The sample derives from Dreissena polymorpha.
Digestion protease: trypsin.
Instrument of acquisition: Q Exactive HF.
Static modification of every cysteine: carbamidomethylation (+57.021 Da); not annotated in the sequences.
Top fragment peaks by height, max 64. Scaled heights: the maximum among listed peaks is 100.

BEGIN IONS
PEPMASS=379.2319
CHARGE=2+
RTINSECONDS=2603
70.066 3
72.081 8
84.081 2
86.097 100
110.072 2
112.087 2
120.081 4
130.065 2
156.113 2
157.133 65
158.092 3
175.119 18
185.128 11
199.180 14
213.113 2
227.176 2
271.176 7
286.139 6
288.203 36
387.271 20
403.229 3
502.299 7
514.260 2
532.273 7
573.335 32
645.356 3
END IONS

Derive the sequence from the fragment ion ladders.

Precursor (2+) at m/z 379.2319: neutral mass 756.449 Da.

The y series is read from the C-terminus and starts from water plus a proton (19.018):
y1 175.119: +156.101 = R
y2 288.203: +113.084 = L/I
y3 387.271: +99.068 = V
y4 502.299: +115.028 = D
y5 573.335: +71.036 = A
End of the y ladder to MH+: 184.12 = a gap that may be A + L/I (this step gives no order)

These singly charged ions give only part of the sequence: <184.12>ADVLR. L is written for L/I.

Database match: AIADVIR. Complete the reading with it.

The gap of 184.12 is AI, calculated 184.121.
The peptide's calculated mass is 756.449 Da.

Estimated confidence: 0.98
Annotation: 175.119 [y1] | 288.203 [y2] | 387.271 [y3] | 502.299 [y4] | 573.335 [y5] | 185.128 [b2] | 158.092 [y1-NH3] | 271.176 [y2-NH3] | 157.133 [a2] | 286.139 [int ADV] | 72.081 [imm. V] | 86.097 [imm. L/I] | 112.087 [imm. R-NH3]